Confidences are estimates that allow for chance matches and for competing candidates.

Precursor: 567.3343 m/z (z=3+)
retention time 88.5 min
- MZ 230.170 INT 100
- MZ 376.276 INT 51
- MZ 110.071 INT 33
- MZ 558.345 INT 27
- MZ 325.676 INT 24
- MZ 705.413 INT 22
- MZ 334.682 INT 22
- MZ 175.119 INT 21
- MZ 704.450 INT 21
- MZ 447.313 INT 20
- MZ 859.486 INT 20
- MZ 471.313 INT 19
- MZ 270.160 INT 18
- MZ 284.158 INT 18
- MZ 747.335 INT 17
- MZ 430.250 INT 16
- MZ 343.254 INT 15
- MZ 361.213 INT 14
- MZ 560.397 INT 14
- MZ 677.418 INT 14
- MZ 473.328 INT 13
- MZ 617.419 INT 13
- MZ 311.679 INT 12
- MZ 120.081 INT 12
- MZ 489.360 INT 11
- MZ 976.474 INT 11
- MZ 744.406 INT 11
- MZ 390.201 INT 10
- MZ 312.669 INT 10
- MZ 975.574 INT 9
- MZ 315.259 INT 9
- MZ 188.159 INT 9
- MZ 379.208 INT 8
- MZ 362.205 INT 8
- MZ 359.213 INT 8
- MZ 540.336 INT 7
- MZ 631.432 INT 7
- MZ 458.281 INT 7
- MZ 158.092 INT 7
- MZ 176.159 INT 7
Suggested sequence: (tmt)-LQSFPGHSGAIK(tmt) (0.99)
Formula: C72[13C]8H128N18[15N]2O20; Theoretical neutral mass: 1698.9823 Da; Explained intensity: 56%
Peaks accounted for:
376.28  y1+
489.36  y2+
560.40  y3+
617.42  y4+
704.45  y5+
343.25  b1+
471.31  b2+
558.35  b3+
705.41  b4+
859.49  b6+
540.34  b3-H2O+
315.26  a1+
677.42  a4+
110.07  imm(H)
120.08  imm(F)
230.17  tag ion

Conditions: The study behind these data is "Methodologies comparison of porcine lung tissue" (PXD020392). organism=Sus scrofa domesticus. The sample: material: lung tissue; tmt mix: control and hydrogen sulfide inhalation lung samples; fraction: fraction 4. Proteolysis: trypsin. Fragmentation: HCD; instrument: Orbitrap Fusion Lumos.